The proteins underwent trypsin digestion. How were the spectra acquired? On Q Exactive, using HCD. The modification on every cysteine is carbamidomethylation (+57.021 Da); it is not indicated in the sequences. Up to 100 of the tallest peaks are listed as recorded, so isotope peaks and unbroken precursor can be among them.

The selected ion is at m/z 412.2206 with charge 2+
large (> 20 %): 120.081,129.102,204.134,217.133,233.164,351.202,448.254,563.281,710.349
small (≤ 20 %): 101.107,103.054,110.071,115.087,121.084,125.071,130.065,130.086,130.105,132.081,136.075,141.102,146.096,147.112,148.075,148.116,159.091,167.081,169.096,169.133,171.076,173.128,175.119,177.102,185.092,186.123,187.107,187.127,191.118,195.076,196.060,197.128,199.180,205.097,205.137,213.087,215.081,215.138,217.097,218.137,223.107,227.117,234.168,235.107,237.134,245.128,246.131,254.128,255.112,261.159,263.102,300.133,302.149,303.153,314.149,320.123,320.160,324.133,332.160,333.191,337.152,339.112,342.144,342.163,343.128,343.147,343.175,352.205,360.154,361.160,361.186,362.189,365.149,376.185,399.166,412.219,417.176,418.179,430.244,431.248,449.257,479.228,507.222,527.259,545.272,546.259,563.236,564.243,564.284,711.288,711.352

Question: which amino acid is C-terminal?
Lysine, i.e. K.

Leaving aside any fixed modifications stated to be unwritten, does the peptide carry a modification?
No.

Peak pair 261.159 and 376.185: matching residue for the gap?
Peak-to-peak difference 115.026; matches aspartate (D), residue mass 115.027.

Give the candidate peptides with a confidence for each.
IFDPFGK
Conf.: 0.99

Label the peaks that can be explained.
120.081 → imm F
448.254 → y4
204.134 → y2
217.133 → PF-CO internal
233.164 → a2
710.349 → y6
129.102 → y1-H2O
351.202 → y3
563.281 → y5
449.257 → y4 13C
711.352 → y6 13C
186.123 → y2-H2O
147.112 → y1
245.128 → PF internal
130.086 → y1-NH3
302.149 → PFG internal
185.092 → DP-CO internal
121.084 → imm F 13C
213.087 → DP internal
564.284 → y5 13C
261.159 → b2
430.244 → y4-H2O
187.107 → y2-NH3
352.205 → y3 13C
360.154 → FDP internal
218.137 → PF-CO internal 13C
263.102 → FD internal
234.168 → a2 13C
545.272 → y5-H2O
205.137 → y2 13C
417.176 → DPFG internal
235.107 → FD-CO internal
376.185 → b3
205.097 → FG internal
412.219 → prec^2
177.102 → FG-CO internal
333.191 → y3-H2O
303.153 → PFG internal 13C
101.107 → imm K
246.131 → PF internal 13C
431.248 → y4-H2O 13C
130.105 → y1-H2O 13C
148.116 → y1 13C
507.222 → FDPF internal
187.127 → y2-H2O 13C
418.179 → DPFG internal 13C
361.160 → FDP internal 13C
546.259 → y5-NH3

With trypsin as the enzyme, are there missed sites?
Count: 0.

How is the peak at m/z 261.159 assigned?
The peak at m/z 261.159 comes from b2, that is, the first 2 residues (IF), charge 1+.

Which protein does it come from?
Bm6851, isoform c (bma-rbm-39, A0A0K0JPW3), residues 394 to 400 (shared; other genes: 1).